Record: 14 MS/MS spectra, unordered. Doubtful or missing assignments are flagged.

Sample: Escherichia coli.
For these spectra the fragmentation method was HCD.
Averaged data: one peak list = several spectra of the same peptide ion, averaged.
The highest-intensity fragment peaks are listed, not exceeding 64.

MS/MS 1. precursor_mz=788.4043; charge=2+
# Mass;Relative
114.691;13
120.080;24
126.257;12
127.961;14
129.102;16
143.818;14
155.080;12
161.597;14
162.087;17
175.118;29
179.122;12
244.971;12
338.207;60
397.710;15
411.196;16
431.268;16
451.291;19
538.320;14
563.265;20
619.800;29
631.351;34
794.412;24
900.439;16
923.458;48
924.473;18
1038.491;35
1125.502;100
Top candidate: E(pyro)LLLSDEYAEQKR
ID confidence: near certain
Fragment ions:
| m/z | ion |
|---|---|
| 1125.502 | y9 |
| 338.207 | b3 |
| 923.458 | y7 |
| 1038.491 | y8 |
| 631.351 | y5 |
| 175.118 | y1 |
| 619.800 | y10(2+) |
| 794.412 | y6 |
| 563.265 | y9(2+) |
| 451.291 | b4 |
| 924.473 | y7 M+1 |
| 431.268 | y3 |
| 397.710 | y6(2+) |
| 538.320 | b5 |

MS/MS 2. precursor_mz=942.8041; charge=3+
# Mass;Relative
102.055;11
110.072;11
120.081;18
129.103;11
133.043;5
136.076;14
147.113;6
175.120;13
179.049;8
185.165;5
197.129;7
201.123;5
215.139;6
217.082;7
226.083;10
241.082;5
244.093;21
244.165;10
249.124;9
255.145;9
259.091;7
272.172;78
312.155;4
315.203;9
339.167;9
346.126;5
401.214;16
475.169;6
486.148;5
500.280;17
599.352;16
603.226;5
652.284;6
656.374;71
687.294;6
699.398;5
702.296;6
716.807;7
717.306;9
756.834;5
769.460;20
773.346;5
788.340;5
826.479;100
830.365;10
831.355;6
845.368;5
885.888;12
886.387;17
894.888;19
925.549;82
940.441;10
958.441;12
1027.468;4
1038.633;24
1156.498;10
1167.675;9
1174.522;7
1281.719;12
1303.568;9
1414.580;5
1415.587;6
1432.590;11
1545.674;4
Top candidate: EFC(cam)LHTGISEEELNEIVGLGVVEPR
ID confidence: near certain
Fragment ions:
| m/z | ion |
|---|---|
| 826.479 | y8 |
| 925.549 | y9 |
| 272.172 | y2 |
| 656.374 | y6 |
| 1038.633 | y10 |
| 244.093 | int(NE) |
| 769.460 | y7 |
| 894.888 | b15(2+) |
| 120.081 | imm. F |
| 500.280 | y4 |
| 886.387 | b15-NH3(2+) |
| 599.352 | y5 |
| 401.214 | y3 |
| 175.120 | y1 |
| 885.888 | b15-H2O(2+) |
| 958.441 | b8 |
| 1281.719 | y12 |
| 1432.590 | b12 |
| 110.072 | imm. H |
| 102.055 | a1 |
| 940.441 | b8-H2O |
| 226.083 | int(NE-H2O) |
| 1156.498 | b10-H2O |
| 830.365 | b14(2+) |
| 255.145 | y2-NH3 |
| 1167.675 | y11 |
| 249.124 | a2 |
| 717.306 | b12(2+) M+1 |
| 1303.568 | b11 |
| 716.807 | b12(2+) |
| 217.082 | int(SE) |
| 259.091 | int(EE) |
| 1174.522 | b10 |
| 652.284 | b11(2+) |
| 475.169 | int(SEEE) |
| 687.294 | b5 |
| 1415.587 | b12-H2O M+1 |
| 133.043 | imm. C(cam) |
| 201.123 | int(IS) |
| 1414.580 | b12-H2O |
| 788.340 | b6 |
| 346.126 | int(SEE) |
| 773.346 | b13(2+) |
| 241.082 | int(EE-H2O) |
| 845.368 | b7 |
| 1027.468 | b9-H2O |
| 1545.674 | b13 |

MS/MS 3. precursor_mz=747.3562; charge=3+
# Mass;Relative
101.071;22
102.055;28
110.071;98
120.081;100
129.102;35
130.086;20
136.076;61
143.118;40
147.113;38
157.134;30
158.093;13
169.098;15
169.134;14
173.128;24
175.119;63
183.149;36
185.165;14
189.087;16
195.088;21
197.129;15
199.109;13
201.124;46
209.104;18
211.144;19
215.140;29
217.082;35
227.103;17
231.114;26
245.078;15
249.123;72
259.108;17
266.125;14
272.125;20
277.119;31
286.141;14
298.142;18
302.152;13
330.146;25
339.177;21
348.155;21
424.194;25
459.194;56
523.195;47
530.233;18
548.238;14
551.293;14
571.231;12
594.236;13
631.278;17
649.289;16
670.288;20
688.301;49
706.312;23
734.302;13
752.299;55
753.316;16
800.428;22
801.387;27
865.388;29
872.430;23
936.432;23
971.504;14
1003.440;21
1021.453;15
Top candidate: EFAEATGIDSLAVAIGTAHGM(ox)Y
ID confidence: near certain
Fragment ions:
| m/z | ion |
|---|---|
| 120.081 | imm. F |
| 110.071 | imm. H |
| 249.123 | a2 |
| 136.076 | imm. Y |
| 459.194 | b4-H2O |
| 752.299 | y7 |
| 688.301 | b7-H2O |
| 523.195 | y4 |
| 201.124 | int(SL) |
| 277.119 | b2 |
| 865.388 | y8 |
| 102.055 | a1 |
| 801.387 | b8-H2O |
| 330.146 | b3-H2O |
| 424.194 | y8-H2O(2+) |
| 173.128 | int(SL-CO) |
| 936.432 | y9 |
| 706.312 | b7 |
| 872.430 | y9-CH4SO |
| 1003.440 | b10-H2O |
| 195.088 | int(HG) |
| 348.155 | b3 |
| 272.125 | int(AEA) |
| 209.104 | int(AH) |
| 530.233 | b5-H2O |
| 259.108 | b2-H2O |
| 631.278 | b6-H2O |
| 649.289 | b6 |
| 1021.453 | b10 |
| 971.504 | y10-CH4SO |
| 266.125 | int(AHG) |
| 286.141 | int(GID) |
| 548.238 | b5 |
| 734.302 | y7-H2O |
| 594.236 | y5 |

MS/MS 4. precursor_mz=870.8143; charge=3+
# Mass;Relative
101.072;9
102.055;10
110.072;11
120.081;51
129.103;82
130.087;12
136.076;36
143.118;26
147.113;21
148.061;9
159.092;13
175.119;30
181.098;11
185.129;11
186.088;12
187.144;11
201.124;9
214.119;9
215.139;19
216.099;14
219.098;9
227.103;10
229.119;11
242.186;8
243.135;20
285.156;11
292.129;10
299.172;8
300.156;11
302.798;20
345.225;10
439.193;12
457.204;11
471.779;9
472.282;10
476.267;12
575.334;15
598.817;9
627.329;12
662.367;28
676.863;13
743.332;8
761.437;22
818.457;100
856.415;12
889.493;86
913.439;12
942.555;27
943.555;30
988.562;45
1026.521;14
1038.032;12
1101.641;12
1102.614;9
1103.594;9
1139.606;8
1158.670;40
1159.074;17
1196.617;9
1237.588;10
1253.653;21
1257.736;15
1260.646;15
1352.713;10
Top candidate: EGGN(deam)VSAGAIGLLGGVVGLVAGVSVMAVR
ID confidence: very likely
Fragment ions:
| m/z | ion |
|---|---|
| 818.457 | y8 |
| 889.493 | y9 |
| 988.562 | y10 |
| 1158.670 | y12 |
| 175.119 | y1 |
| 662.367 | y6 |
| 761.437 | y7 |
| 575.334 | y5 |
| 1257.736 | y13 |
| 216.099 | a3 |
| 1101.641 | y11 |
| 476.267 | y4 |
| 345.225 | y3 |
| 102.055 | a1 |
| 214.119 | int(GGV) |
| 299.172 | int(GAIG) |

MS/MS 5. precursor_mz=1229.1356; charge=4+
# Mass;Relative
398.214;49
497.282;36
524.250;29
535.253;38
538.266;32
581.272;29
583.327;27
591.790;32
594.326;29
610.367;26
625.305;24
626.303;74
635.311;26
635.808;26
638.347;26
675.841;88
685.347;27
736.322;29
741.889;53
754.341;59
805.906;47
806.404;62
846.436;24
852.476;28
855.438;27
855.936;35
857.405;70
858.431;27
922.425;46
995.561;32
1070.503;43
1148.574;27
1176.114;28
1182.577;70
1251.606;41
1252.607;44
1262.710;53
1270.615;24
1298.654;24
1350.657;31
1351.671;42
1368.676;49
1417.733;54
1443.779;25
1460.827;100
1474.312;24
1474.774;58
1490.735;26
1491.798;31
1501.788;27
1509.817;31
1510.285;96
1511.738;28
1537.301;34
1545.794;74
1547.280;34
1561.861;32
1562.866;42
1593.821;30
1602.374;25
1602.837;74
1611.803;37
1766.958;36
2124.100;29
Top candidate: DTHALSEPAFISVLEVLAAN(deam)GVDVIVQENN(deam)GFTPTPAVSNAILVHNK
ID confidence: likely
Runners-up: DTHALSEPAFISVLEVLAAN(deam)GVDVIVQEN(deam)NGFTPTPAVSNAILVHNK, long shot
Fragment ions for the leading candidate:
| m/z | ion |
|---|---|
| 1460.827 | y14 |
| 675.841 | b13-H2O(2+) |
| 1602.837 | y31(2+) |
| 626.303 | b12-H2O(2+) |
| 1182.577 | b11 |
| 806.404 | b15(2+) M+1 |
| 754.341 | b7 |
| 1417.733 | y27(2+) |
| 1262.710 | y12 |
| 1368.676 | b13 |
| 398.214 | y3 |
| 805.906 | b15(2+) |
| 922.425 | b9 |
| 1252.607 | b12-H2O M+1 |
| 1351.671 | b13-H2O M+1 |
| 1562.866 | y15 M+1 |
| 1251.606 | b12-H2O |
| 535.253 | b10(2+) |
| 497.282 | y4 |
| 855.936 | b16(2+) M+1 |
| 1537.301 | y30-H2O(2+) |
| 1561.861 | y15 |
| 995.561 | y9 |
| 538.266 | b5 |
| 591.790 | b11(2+) |
| 1350.657 | b13-H2O |
| 1593.821 | y31-H2O(2+) |
| 736.322 | b7-H2O |
| 2124.100 | y20 |
| 1176.114 | b23(2+) |
| 1501.788 | y29-H2O(2+) |
| 583.327 | y11(2+) |
| 855.438 | b16(2+) |
| 610.367 | y5 |
| 635.808 | b12(2+) M+1 |
| 635.311 | b12(2+) |
| 1443.779 | y14-NH3 |
| 625.305 | b6 |
| 846.436 | b16-H2O(2+) |

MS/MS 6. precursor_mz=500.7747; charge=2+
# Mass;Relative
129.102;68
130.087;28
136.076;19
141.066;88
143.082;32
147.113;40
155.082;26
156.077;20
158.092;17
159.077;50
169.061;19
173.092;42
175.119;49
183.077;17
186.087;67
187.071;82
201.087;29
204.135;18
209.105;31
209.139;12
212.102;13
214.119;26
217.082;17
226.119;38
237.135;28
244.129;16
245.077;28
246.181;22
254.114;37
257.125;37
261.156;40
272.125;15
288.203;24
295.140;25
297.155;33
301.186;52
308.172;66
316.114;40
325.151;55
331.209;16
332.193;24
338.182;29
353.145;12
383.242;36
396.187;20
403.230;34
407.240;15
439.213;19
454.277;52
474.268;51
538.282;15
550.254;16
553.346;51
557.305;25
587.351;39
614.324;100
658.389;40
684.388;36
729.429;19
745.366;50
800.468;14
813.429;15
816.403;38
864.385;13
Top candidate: EAAAALAAANK
ID confidence: near certain
Fragment ions:
| m/z | ion |
|---|---|
| 129.102 | y1-H2O |
| 325.151 | b4-H2O |
| 474.268 | y5 |
| 173.092 | a2 |
| 261.156 | y2 |
| 147.113 | y1 |
| 658.389 | y7 |
| 587.351 | y6 |
| 257.125 | int(AAN) |
| 254.114 | b3-H2O |
| 403.230 | y4 |
| 201.087 | b2 |
| 130.087 | y1-NH3 |
| 214.119 | int(AAA) |
| 332.193 | y3 |
| 396.187 | b5-H2O |
| 729.429 | y8 |
| 183.077 | b2-H2O |
| 244.129 | a3 |
| 272.125 | b3 |
| 800.468 | y9 |

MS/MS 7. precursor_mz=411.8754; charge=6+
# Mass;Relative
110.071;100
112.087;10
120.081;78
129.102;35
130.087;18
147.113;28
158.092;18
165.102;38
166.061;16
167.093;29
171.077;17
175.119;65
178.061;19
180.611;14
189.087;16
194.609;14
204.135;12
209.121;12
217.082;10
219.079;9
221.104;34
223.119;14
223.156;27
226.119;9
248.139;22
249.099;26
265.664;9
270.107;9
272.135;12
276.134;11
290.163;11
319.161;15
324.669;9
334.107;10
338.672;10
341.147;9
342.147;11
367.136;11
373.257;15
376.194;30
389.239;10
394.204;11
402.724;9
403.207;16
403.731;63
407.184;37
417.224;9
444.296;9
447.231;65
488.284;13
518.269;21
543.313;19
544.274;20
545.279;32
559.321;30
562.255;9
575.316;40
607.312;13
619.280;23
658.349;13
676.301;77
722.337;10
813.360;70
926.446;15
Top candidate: EAFTVPYPTLNLGHIHGGDASNR
ID confidence: very likely
Fragment ions:
| m/z | ion |
|---|---|
| 110.071 | imm. H |
| 120.081 | imm. F |
| 676.301 | y7 |
| 813.360 | y8 |
| 447.231 | y4 |
| 175.119 | y1 |
| 407.184 | y8(2+) |
| 376.194 | y3 |
| 619.280 | y6 |
| 158.092 | y1-NH3 |
| 926.446 | y9 |
| 272.135 | y2-NH3 |
| 367.136 | int(HGGD) |
| 112.087 | imm. R-NH3 |
| 562.255 | y5 |

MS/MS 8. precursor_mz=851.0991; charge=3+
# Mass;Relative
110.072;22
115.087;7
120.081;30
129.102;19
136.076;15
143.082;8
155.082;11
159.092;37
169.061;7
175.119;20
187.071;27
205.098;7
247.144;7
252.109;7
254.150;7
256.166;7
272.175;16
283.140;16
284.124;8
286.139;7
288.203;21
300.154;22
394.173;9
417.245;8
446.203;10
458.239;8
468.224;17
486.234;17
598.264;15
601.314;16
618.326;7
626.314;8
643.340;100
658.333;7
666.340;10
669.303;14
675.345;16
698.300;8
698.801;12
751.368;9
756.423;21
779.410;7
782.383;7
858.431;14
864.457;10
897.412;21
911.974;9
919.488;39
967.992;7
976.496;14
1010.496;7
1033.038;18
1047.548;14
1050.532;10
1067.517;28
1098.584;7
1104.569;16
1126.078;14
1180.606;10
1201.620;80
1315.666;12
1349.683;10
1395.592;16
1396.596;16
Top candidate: EGIWIEKLEHN(deam)PGQYIPEELR
ID confidence: near certain
Fragment ions:
| m/z | ion |
|---|---|
| 643.340 | y5 |
| 1201.620 | y10 |
| 919.488 | y7 |
| 159.092 | imm. W |
| 187.071 | b2 |
| 300.154 | b3 |
| 110.072 | imm. H |
| 288.203 | y2 |
| 756.423 | y6 |
| 175.119 | y1 |
| 468.224 | b4-H2O |
| 486.234 | b4 |
| 601.314 | y10(2+) |
| 1104.569 | y9 |
| 283.140 | int(PGQ) |
| 136.076 | imm. Y |
| 1047.548 | y8 |
| 155.082 | int(PG) |
| 446.203 | int(PGQY) |
| 417.245 | y3 |
| 626.314 | y5-NH3 |
| 458.239 | a4 |
| 1098.584 | b9 |
| 618.326 | b10(2+) |
| 967.992 | y16-H2O(2+) |
| 169.061 | b2-H2O |

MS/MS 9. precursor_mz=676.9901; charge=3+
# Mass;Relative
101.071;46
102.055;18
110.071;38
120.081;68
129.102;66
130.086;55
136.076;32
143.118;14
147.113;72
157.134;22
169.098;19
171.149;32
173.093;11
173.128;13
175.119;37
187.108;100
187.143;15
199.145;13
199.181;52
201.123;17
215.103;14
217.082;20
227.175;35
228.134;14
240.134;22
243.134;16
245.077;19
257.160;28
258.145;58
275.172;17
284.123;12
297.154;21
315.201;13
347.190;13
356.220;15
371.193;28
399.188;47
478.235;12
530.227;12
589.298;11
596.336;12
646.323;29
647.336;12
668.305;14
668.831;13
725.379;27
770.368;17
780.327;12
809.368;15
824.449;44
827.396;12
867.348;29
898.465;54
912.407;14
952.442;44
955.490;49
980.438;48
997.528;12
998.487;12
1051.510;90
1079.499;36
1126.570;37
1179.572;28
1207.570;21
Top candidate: DVQTAVFEIETQPAMAEK with a sodium ion in place of a proton (+21.982 Da) (unlocalised)
ID confidence: very likely
Fragment ions:
| m/z | ion |
|---|---|
| 187.108 | a2 |
| 147.113 | y1 |
| 120.081 | imm. F |
| 129.102 | y1-H2O |
| 258.145 | y2-H2O |
| 130.086 | y1-NH3 |
| 101.071 | imm. Q |
| 646.323 | y6 |
| 297.154 | int(QPA) |
| 102.055 | imm. E |
| 215.103 | b2 |
| 347.190 | y3 |
| 647.336 | y6 M+1 |
| 478.235 | y4 |

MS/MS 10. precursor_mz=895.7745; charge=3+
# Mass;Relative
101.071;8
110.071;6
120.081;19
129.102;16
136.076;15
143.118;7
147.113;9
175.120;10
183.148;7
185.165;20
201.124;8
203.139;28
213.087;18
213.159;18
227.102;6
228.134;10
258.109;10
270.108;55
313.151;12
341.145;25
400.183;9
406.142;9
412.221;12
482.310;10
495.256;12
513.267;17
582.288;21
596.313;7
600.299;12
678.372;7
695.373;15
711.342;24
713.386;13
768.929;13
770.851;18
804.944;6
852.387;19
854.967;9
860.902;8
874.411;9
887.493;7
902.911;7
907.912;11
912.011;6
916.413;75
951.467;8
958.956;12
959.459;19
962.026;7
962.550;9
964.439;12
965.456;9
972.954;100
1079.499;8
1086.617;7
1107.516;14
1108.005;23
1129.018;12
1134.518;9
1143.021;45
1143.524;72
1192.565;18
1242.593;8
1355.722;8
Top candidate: DRQPVDYVMNGHQYQLPDGAVVIA
ID confidence: near certain
Fragment ions:
| m/z | ion |
|---|---|
| 972.954 | b16(2+) |
| 916.413 | b15(2+) |
| 1143.524 | b20(2+) M+1 |
| 270.108 | int(PDG) |
| 1143.021 | b20(2+) |
| 203.139 | y2 |
| 341.145 | int(PDGA) |
| 711.342 | b6 |
| 1108.005 | b19(2+) M+1 |
| 185.165 | int(VI-CO) |
| 852.387 | b14(2+) |
| 770.851 | b13(2+) |
| 213.087 | int(PD) |
| 1192.565 | b21(2+) |
| 213.159 | int(VI) |
| 136.076 | imm. Y |
| 1107.516 | b19(2+) |
| 964.439 | b16-NH3(2+) |
| 907.912 | b15-NH3(2+) |
| 228.134 | int(GAV) |
| 874.411 | b7 |
| 1134.518 | b20-NH3(2+) |
| 101.071 | imm. Q |
| 596.313 | b5 |
| 110.071 | imm. H |

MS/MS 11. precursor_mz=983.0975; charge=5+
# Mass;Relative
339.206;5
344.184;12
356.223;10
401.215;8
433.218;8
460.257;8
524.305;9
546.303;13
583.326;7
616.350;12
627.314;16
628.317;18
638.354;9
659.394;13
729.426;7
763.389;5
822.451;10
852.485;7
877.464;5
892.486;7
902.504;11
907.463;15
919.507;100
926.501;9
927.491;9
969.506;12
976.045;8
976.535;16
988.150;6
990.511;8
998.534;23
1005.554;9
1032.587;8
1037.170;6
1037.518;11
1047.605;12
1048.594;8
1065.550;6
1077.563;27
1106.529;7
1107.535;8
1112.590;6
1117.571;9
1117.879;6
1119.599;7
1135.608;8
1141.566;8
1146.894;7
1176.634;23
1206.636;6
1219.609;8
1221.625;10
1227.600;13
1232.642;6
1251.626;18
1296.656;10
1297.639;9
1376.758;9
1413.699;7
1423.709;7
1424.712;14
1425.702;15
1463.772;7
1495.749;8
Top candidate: DYTDGMKVEALAN(deam)FPIERDLVVDMTHFIESLEAIKPYIIGNSR
ID confidence: very likely
Fragment ions:
| m/z | ion |
|---|---|
| 919.507 | y8 |
| 1227.600 | b32(3+) |
| 659.394 | y6 |
| 546.303 | y5 |
| 1047.605 | y9 |
| 1037.518 | b27(3+) M+1 |
| 822.451 | y7 |
| 524.305 | y9(2+) |
| 927.491 | y41(5+) |
| 1048.594 | y9 M+1 |
| 433.218 | y4 |
| 460.257 | y8(2+) |
| 1146.894 | b30(3+) |
| 1117.879 | b29(3+) |
| 1206.636 | y31(3+) |
| 1037.170 | b27(3+) |
| 988.150 | b26(3+) |

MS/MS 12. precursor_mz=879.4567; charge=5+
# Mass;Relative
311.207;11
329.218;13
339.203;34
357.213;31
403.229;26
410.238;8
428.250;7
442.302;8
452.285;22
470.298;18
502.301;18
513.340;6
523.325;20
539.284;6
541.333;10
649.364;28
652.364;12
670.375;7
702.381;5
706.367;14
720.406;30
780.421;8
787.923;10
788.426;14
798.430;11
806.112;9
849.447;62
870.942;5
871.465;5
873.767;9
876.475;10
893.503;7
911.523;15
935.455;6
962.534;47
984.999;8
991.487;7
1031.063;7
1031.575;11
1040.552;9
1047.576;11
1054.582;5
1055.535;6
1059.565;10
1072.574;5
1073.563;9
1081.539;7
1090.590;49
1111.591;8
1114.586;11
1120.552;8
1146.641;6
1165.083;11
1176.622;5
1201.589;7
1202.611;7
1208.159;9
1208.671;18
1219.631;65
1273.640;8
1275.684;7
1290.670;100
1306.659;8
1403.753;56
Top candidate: E(pyro)MASQQGETM(ox)SGPLHIGLIPTVGPYLLPHIIPM(ox)LHQTFPK
ID confidence: toss-up
Runners-up: E(pyro)M(ox)ASQQGETMSGPLHIGLIPTVGPYLLPHIIPM(ox)LHQTFPK, long shot
Fragment ions for the leading candidate:
| m/z | ion |
|---|---|
| 1208.671 | y21(2+) M+1 |
| 788.426 | y13(2+) M+1 |
| 1114.586 | y9 |
| 1031.575 | y17(2+) M+1 |
| 787.923 | y13(2+) |
| 1059.565 | y18(2+) |
| 1208.159 | y21(2+) |
| 1031.063 | y17(2+) |
| 1072.574 | y29(3+) |

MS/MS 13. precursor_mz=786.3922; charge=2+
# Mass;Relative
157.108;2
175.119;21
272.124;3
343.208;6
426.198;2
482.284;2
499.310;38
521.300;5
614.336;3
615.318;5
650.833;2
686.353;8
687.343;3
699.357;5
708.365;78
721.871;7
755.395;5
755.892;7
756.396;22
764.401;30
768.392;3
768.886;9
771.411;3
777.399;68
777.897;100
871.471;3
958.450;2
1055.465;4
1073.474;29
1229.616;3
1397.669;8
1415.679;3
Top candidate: EAAATAGEKEDAPRR
ID confidence: near certain
Fragment ions:
| m/z | ion |
|---|---|
| 499.310 | y4 |
| 1073.474 | b11 |
| 175.119 | y1 |
| 686.353 | y13(2+) |
| 1397.669 | b14 |
| 721.871 | y14(2+) |
| 615.318 | y11(2+) |
| 1055.465 | b11-H2O |
| 1229.616 | y11 |
| 871.471 | y7 |
| 614.336 | y5 |
| 272.124 | b3 |
| 650.833 | y12(2+) |
| 157.108 | y1-H2O |
| 426.198 | b5-H2O |
| 958.450 | b10 |
| 482.284 | y4-NH3 |

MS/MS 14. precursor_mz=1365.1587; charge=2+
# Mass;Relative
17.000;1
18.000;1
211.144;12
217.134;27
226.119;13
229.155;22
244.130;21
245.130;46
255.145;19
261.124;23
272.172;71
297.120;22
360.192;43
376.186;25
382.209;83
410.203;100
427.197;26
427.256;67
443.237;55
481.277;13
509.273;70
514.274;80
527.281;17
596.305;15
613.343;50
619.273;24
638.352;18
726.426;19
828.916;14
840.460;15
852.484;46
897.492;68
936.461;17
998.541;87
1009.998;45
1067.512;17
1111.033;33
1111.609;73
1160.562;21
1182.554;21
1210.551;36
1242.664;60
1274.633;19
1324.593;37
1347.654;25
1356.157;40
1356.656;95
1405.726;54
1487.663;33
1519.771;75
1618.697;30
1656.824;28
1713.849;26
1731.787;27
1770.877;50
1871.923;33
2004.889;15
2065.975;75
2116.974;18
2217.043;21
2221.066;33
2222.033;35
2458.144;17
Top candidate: E(pyro)AGGIVSDFTGGHNYMLTGNIVAGNPR
ID confidence: near certain
Fragment ions:
| m/z | ion |
|---|---|
| 410.203 | b5 |
| 1356.656 | precursor-NH3(2+) |
| 998.541 | y10 |
| 382.209 | a5 |
| 514.274 | y5 |
| 1519.771 | y14 |
| 272.172 | y2 |
| 509.273 | b6 |
| 897.492 | y9 |
| 1242.664 | y12 |
| 443.237 | y4 |
| 1405.726 | y13 |
| 1770.877 | y17 |
| 613.343 | y6 |
| 245.130 | int(ML) |
| 1009.998 | y19(2+) |
| 1356.157 | precursor-H2O(2+) |
| 1324.593 | b14 |
| 1210.551 | b13 |
| 2222.033 | y21 M+1 |
| 1111.033 | y21(2+) |
| 2221.066 | y21 |
| 1871.923 | y18 |
| 1487.663 | b15 |
| 1618.697 | b16 |
| 1656.824 | y15 |
| 217.134 | int(ML-CO) |
| 1731.787 | b17 |
| 1713.849 | y16 |
| 297.120 | b4 |
| 1182.554 | a13 |
| 1160.562 | y22(2+) |
| 726.426 | y7 |
| 255.145 | y2-NH3 |
| 2116.974 | b21 |
| 1067.512 | y20(2+) |
| 936.461 | y18(2+) |
| 2458.144 | b25 |
| 596.305 | b7 |
| 828.916 | y15(2+) |
| 481.277 | a6 |